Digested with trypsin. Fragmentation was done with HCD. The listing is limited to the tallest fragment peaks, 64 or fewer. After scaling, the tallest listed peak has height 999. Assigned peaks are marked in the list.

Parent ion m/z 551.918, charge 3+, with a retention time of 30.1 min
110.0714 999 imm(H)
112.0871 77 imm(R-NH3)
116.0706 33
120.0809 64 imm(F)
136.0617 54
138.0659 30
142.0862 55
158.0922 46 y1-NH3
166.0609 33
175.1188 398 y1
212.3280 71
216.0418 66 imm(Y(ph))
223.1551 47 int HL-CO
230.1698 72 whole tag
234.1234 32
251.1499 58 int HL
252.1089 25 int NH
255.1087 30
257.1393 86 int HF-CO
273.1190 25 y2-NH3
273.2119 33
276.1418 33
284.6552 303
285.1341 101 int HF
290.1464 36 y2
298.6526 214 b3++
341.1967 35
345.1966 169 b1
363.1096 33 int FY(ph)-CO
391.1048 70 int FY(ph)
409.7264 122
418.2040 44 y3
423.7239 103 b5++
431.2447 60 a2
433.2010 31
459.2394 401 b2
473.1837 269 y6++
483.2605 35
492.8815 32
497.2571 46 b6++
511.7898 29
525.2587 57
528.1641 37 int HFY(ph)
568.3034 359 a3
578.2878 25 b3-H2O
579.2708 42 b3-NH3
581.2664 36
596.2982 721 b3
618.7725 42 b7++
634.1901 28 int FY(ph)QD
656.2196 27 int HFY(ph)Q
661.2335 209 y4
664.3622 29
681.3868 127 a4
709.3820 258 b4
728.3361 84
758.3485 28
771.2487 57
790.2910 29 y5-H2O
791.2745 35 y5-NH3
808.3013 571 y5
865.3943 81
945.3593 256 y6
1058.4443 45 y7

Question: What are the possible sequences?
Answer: (tmt)-DNHLHFY(ph)QDR - almost certain, 99%

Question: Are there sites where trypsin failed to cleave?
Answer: Missed cleavages: none.

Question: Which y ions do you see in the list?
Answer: y1, y2, y3, y4, y5, y6 and y7.